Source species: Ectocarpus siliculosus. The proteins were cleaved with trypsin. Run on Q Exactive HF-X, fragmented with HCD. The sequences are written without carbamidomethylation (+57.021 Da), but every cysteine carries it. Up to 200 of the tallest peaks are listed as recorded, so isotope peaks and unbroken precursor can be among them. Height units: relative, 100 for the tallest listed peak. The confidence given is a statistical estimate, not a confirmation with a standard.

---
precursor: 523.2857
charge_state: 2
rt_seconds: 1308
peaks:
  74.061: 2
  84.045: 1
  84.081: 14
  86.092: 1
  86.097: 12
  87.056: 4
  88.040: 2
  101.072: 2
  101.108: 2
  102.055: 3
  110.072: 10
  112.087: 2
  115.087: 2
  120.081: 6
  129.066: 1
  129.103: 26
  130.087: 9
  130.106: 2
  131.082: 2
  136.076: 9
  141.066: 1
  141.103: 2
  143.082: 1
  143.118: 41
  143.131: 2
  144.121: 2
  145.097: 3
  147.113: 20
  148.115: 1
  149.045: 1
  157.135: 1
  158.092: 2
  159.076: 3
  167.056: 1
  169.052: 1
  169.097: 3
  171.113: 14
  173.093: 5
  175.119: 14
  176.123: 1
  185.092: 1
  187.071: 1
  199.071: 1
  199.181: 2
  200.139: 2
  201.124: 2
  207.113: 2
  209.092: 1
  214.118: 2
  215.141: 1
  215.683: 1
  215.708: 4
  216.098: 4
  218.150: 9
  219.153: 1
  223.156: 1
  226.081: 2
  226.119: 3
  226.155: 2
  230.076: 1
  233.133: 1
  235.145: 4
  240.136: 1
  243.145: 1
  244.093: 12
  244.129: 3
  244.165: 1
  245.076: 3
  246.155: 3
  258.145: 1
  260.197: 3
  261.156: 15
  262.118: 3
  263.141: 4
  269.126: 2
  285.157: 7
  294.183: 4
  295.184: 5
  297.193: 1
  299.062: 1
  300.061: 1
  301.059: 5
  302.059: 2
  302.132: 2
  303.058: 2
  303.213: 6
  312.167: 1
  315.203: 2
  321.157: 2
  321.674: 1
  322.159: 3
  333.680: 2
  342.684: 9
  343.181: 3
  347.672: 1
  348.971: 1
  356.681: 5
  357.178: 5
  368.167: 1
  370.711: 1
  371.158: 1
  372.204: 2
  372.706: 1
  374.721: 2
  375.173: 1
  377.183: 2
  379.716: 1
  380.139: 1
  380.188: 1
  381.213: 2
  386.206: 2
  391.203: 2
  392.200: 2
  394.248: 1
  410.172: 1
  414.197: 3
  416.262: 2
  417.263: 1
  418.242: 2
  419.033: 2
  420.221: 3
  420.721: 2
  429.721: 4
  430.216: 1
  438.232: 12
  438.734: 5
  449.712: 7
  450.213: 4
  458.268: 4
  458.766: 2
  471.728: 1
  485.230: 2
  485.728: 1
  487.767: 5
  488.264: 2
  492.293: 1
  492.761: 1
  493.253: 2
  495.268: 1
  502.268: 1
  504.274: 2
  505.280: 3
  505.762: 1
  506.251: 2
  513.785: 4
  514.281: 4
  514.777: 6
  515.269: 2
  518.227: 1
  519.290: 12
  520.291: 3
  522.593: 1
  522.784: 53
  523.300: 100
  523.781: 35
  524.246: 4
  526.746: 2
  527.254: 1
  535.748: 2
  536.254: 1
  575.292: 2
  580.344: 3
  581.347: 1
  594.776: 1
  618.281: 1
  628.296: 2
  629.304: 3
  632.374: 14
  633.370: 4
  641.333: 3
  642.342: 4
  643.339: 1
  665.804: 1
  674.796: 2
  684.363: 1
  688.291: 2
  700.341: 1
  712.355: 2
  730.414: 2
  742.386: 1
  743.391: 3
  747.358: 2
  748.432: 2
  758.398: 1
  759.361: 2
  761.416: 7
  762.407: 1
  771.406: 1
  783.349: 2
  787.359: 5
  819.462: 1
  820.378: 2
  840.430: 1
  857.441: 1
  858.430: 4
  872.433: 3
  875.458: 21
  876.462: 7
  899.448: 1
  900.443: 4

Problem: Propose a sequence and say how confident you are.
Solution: AVNELTDRK [0.99]

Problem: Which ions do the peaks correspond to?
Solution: y1 at 147.113, y2 at 303.213, y3 at 418.242, y4 at 519.290, y5 at 632.374, y6 at 761.416, y6(2+) at 381.213, y7 at 875.458, y7(2+) at 438.232, y8(2+) at 487.767, b2 at 171.113, b3 at 285.157, b4 at 414.197, y1-18 at 129.103, y1-17 at 130.087, y6-18(2+) at 372.204, y7-18 at 857.441, y7-17 at 858.430, y7-17(2+) at 429.721, a2 at 143.118, a4 at 386.206, prec-18(2+) at 514.281, prec-17(2+) at 514.777, int(NEL) at 357.178, imm T at 74.061, imm E-18 at 84.045, imm K-17 at 84.081, imm L/I at 86.097, imm N at 87.056, imm D at 88.040, imm K at 101.108, imm E at 102.055, imm R-17 at 112.087, y1-18 isotope at 130.106, a2 isotope at 144.121, y1 isotope at 148.115, y6-18(2+) isotope at 372.706, y7(2+) isotope at 438.734, y8(2+) isotope at 488.264, y4 isotope at 520.291, y7 isotope at 876.462
Probable second peptide in the scan: KPAPAPPAPAK [z=2] - y2 at 218.150, b2 at 226.155, b3 at 297.193, y3 at 315.203, b4 at 394.248, y6 at 580.344, y8 at 748.432